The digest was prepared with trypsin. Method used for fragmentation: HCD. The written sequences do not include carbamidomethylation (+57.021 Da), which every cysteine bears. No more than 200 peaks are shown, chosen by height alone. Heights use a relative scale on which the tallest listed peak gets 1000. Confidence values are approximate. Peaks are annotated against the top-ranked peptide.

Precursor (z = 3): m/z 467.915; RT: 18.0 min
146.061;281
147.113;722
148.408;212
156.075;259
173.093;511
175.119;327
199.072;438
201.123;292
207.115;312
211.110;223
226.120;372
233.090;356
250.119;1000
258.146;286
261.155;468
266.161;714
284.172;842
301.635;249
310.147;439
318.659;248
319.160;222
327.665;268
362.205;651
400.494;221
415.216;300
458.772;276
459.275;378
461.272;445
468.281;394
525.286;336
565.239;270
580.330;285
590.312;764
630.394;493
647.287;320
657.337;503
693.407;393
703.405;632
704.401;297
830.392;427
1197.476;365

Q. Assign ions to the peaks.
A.
- 147.113: y1 +K
- 261.155: y2 +N
- 362.205: y3 +T
- 461.272: y4 +V
- 590.312: y5 +E
- 703.405: y6 +I
- 258.146: b2 +EK
- 173.093: y3-NH3^2

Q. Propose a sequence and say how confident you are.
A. EKNNNVIEVTNK, very strong

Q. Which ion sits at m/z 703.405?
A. The signal at m/z 703.405 is annotated y6: the last 6 residues (IEVTNK), charge 1+.

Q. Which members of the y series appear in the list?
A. y1, y2, y3, y4, y5 and y6.